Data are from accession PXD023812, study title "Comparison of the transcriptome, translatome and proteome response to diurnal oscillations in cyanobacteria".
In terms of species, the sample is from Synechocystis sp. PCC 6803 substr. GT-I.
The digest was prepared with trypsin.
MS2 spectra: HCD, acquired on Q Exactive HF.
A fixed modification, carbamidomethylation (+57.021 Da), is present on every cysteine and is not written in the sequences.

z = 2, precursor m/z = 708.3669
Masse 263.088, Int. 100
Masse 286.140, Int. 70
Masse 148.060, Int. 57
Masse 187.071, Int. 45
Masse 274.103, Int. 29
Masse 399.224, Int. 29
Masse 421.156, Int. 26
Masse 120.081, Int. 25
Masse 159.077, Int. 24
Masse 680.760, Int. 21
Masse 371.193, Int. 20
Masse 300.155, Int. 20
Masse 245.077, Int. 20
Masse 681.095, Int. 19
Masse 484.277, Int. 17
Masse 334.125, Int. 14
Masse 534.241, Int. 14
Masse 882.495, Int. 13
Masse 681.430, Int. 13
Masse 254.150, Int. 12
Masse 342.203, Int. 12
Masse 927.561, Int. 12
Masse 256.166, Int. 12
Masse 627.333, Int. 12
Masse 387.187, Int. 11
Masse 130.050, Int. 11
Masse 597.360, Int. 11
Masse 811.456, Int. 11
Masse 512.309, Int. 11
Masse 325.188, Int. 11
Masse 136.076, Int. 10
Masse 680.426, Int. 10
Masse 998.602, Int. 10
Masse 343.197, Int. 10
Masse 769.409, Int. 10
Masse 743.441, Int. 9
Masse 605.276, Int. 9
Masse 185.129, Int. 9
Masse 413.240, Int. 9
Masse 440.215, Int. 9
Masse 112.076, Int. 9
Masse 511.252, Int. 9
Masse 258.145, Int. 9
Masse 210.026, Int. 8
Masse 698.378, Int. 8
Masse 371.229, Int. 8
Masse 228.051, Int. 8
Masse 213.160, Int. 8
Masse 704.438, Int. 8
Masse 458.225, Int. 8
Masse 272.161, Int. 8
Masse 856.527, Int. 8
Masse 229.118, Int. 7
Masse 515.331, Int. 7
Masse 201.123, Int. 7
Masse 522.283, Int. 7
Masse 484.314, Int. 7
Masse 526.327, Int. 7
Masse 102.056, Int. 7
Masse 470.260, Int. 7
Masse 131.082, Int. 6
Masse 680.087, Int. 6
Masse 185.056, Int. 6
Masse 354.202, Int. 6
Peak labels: 102.056: imm. E, 130.050: y1-H2O, 148.060: y1, 159.077: a2, 185.129: int. LA, 187.071: b2, 201.123: int. LS, 213.160: int. VL, 229.118: int. EV, 245.077: y2-H2O, 254.150: int. ALS-H2O, 256.166: int. LAA, 258.145: a3, 263.088: y2, 272.161: int. ALS, 274.103: int. SAD, 286.140: b3, 300.155: int. DLA, 334.125: y3, 342.203: int. EVL, 343.197: int. AALS, 371.193: int. DLAA, 371.229: a4, 387.187: int. LSAD, 399.224: b4, 413.240: int. LDLA, 421.156: y4, 484.314: a5, 512.309: b5, 534.241: y5, 605.276: y6, 627.333: b6, 811.456: b8, 882.495: b9
Interpretation: GEVLLDLAALSADE - 0.99
Modifications: none
Molecular formula: C61H102N14O24
Theoretical neutral mass: 1414.7191 Da
Mass error: +0.1 ppm
Share of listed intensity explained: 69%
Backbone bonds with an ion: 11 of 13
From protein: histidine kinase (slr0322, Q55527)
Residues: 1082-1095
Species: Synechocystis sp.
Precursor neutral mass: 1414.719 Da
Order not fixed by the main ion series: G1-E2, L7-A8